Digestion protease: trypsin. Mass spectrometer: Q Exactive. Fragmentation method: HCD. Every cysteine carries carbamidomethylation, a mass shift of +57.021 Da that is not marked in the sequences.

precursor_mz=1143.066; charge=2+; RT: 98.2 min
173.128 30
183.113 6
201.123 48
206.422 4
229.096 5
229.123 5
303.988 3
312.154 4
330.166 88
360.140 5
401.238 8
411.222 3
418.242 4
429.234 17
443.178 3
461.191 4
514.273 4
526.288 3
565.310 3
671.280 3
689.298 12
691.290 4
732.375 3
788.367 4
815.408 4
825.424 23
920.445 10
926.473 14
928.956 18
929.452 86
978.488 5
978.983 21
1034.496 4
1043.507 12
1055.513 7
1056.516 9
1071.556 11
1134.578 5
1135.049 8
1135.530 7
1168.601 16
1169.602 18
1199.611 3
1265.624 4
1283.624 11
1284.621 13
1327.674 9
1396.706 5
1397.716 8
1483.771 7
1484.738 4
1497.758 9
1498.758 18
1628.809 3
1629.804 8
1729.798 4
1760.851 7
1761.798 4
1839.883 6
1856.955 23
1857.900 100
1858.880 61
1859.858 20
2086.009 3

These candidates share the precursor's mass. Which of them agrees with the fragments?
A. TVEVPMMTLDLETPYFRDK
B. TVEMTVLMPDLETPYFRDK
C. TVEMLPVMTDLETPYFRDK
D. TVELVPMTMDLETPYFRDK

A
b and y ions matched to peaks: 17 for A, 10 for B, 10 for C and 10 for D.

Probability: 0.99
Assigned peaks:
330.166  b3+
201.123  b2+
173.128  a2+
825.424  y6+
928.956  y15++
1169.602  y9+ M+1
429.234  b4+
1168.601  y9+
926.473  y7+
1284.621  y10+ M+1
689.298  internal PMMTLD
1283.624  y10+
920.445  y15-NH3++
1497.758  y12+
1056.516  y8+ M+1
1397.716  y11+ M+1
401.238  a4+
1055.513  y8+
183.113  b2-H2O+
1839.883  y15-NH3+
978.488  y16++
360.140  internal PMM
1396.706  y11+
1034.496  y17-NH3++
1265.624  y10-H2O+
461.191  internal PMMT
418.242  y3+
312.154  b3-H2O+
788.367  b7+
411.222  b4-H2O+
526.288  b5+
1628.809  y13+
565.310  y4+